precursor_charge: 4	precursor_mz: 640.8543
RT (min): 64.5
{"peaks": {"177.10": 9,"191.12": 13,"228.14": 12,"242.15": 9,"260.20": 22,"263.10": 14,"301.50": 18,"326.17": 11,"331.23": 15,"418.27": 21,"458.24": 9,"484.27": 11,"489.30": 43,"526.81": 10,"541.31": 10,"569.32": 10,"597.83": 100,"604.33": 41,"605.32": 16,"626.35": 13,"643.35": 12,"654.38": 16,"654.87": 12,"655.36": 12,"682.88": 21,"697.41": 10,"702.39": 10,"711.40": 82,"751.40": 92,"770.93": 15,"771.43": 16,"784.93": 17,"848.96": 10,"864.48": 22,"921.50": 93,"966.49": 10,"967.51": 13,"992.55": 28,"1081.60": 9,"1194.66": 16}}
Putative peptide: KTQRPEVAGLGGLGGFAGLFDASALK (99%)
Modified residues: none; Calculated monoisotopic mass: 2559.3809 Da; Explained intensity: 78%; Backbone bonds with an ion: 15 of 25; Protein match: Phosphoribosylformylglycinamidine cyclo-ligase (purM, A0ABY6I8B9); Observed mass: 2559.388 Da; Residues the ladder does not order: K1-G9, L10-G11, L25-K26
Interpreted peaks: y2 (260.20); y3 (331.23); y4 (418.27); y5 (489.30); y6 (604.33); y7 (751.40); y8 (864.48); y9 (921.50); y10 (992.55); b9 2+ (484.27); b11 2+ (569.32); b12 (1194.66); b12 2+ (597.83); b13 2+ (654.38); b14 2+ (682.88); b15 2+ (711.40); b16 2+ (784.93); b18 2+ (848.96); b15-H2O 2+ (702.39); int(VAG) (228.14); int(AGL) (242.15); int(FD) (263.10); int(PEV) (326.17)

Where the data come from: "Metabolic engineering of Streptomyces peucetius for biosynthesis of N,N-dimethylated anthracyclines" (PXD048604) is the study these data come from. The analysed material came from Streptomyces peucetius subsp. caesius. The peptides come from proteins digested with trypsin. Spectra from Q Exactive HF, fragmentation method HCD.